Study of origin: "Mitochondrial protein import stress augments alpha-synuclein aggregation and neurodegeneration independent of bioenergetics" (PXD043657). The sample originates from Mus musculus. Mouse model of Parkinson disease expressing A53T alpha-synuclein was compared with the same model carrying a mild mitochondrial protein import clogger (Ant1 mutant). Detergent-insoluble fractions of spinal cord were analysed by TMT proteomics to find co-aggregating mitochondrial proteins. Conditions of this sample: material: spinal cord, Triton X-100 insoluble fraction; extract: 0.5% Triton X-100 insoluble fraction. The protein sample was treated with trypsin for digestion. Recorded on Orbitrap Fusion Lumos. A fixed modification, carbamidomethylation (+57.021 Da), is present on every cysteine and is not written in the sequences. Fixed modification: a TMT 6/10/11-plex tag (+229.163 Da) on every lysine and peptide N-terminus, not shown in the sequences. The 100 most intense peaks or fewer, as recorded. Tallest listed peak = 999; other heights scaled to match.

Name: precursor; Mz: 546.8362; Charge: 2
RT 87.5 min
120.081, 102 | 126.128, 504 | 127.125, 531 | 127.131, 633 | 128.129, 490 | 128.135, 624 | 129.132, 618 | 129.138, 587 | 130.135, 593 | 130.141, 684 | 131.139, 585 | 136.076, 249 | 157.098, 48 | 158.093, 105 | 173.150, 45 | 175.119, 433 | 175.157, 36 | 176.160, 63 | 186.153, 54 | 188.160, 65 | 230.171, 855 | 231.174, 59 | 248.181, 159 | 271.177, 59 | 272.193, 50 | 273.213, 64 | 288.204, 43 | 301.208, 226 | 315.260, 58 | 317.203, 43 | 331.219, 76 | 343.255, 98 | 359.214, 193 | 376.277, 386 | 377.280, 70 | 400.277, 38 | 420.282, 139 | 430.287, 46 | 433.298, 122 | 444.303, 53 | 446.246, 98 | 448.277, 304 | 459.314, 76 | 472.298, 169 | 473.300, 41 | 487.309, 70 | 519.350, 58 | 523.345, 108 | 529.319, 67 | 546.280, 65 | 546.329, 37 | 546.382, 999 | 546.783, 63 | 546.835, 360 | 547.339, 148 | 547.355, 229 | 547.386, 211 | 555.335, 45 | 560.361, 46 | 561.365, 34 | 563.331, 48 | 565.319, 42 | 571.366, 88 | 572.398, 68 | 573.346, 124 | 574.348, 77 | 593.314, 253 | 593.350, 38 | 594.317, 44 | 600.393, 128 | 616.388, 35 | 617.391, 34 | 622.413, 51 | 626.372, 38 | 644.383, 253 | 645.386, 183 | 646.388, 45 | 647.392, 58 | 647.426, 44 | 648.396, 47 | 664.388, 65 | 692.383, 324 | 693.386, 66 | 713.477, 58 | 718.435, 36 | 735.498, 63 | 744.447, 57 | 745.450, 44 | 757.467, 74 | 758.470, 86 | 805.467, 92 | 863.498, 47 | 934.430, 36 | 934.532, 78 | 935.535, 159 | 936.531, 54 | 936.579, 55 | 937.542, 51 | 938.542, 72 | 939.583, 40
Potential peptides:
1. SEFVILR	99%
Mods: only the fixed ones | Elemental formula: C48[13C]4H86N11[15N]O13 | Monoisotopic mass: 1091.6542 Da | Mass error: +3.3 ppm | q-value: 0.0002 | Source protein: Tyrosine--tRNA ligase, cytoplasmic (Yars1, Q91WQ3) | Position in protein: 273-279 | Measured neutral mass: 1091.658 Da | Residues the ladder does not order: none
Peaks accounted for:
- 175.119: y1
- 288.204: y2
- 647.426: y5
- 317.203: b1
- 446.246: b2
- 593.314: b3
- 692.383: b4
- 805.467: b5
- 158.093: y1-NH3
- 271.177: y2-NH3
- 565.319: a3
- 664.388: a4
- 546.835: precursor 2+
- 120.081: immonium F
- 230.171: cleaved tag
- 126.128: tag reporter
- 127.125: tag reporter
- 127.131: tag reporter
- 128.129: tag reporter
- 128.135: tag reporter
- 129.132: tag reporter
- 129.138: tag reporter
- 130.135: tag reporter
- 130.141: tag reporter
- 131.139: tag reporter
- 231.174: cleaved tag isotope
- 547.339: precursor 2+ isotope
- 594.317: b3 isotope
- 693.386: b4 isotope